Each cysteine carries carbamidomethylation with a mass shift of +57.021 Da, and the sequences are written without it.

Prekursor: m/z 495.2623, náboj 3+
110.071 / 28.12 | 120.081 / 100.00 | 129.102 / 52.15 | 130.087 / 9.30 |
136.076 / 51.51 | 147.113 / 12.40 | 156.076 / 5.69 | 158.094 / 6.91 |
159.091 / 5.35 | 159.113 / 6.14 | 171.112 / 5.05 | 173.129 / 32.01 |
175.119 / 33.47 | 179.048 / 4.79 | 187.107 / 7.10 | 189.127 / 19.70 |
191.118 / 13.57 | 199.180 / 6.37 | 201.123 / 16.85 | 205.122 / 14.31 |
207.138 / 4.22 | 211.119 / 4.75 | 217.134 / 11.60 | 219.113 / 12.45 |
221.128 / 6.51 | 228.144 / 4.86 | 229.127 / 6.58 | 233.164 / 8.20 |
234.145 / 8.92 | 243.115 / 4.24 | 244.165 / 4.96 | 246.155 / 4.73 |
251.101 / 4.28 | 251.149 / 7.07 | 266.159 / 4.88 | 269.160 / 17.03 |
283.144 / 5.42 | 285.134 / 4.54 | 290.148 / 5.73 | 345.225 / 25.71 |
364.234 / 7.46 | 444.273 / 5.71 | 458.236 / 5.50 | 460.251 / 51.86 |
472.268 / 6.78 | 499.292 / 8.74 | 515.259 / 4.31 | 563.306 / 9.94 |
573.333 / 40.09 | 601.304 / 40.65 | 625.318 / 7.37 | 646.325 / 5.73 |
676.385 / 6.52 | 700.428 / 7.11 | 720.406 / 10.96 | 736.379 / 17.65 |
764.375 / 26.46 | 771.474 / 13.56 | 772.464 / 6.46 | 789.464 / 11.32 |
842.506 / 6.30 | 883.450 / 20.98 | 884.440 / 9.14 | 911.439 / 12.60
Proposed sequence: ARMIEYFIDVAR
Conf.: 0.99
Chemical formula: C67H106N18O18S
Calculated monoisotopic mass: 1482.7653 Da
Precursor error: -0.2 ppm
Order taken from the database: A1-R2
Identified fragments: y1 +R at 175.119, y2 +A at 246.155, y3 +V at 345.225, y4 +D at 460.251, y5 +I at 573.333, y6 +F at 720.406, y7 +Y at 883.450, y9++ +IE at 563.306, b2 +AR at 228.144, b4 +MI at 472.268, b5 +E at 601.304, b6 +Y at 764.375, b7 +F at 911.439, y1-NH3 at 158.094, y2-NH3 at 229.127, b2-NH3 at 211.119, b11-H2O++ at 646.325, a4 at 444.273, a6 at 736.379, int(VA) at 171.112, imm F at 120.081, imm Y at 136.076

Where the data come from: Sample conditions: run type: standard. Method used for fragmentation: HCD. Source: synthetic peptides.